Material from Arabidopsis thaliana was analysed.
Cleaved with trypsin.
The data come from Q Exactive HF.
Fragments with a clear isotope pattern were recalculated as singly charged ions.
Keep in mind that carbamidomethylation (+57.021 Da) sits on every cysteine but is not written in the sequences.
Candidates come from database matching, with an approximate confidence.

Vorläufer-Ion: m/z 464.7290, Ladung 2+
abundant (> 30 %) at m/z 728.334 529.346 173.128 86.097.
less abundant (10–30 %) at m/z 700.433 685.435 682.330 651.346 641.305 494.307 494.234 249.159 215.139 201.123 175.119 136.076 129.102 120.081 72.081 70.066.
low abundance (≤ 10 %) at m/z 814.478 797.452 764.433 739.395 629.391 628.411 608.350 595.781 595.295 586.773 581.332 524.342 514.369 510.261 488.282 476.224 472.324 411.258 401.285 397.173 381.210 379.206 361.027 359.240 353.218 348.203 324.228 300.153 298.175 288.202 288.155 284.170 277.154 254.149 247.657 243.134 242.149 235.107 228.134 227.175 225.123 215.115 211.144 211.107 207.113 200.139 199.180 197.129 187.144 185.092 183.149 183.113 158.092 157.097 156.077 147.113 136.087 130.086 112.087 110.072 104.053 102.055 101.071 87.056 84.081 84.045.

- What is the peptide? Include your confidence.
  SLSFS[Formyl]FGR, highly likely

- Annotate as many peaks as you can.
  [(173.13, "a2"), (86.10, "L/I immonium"), (728.33, "y6"), (201.12, "b2"), (120.08, "F immonium"), (494.23, "y4"), (175.12, "y1"), (641.31, "y5"), (207.11, "internal-SF-CO"), (379.21, "y3"), (288.16, "b3"), (235.11, "internal-SF"), (183.11, "b2-H2O"), (215.12, "y2-NH3"), (112.09, "R-NH3 immonium"), (158.09, "y1-NH3"), (476.22, "y4-H2O")]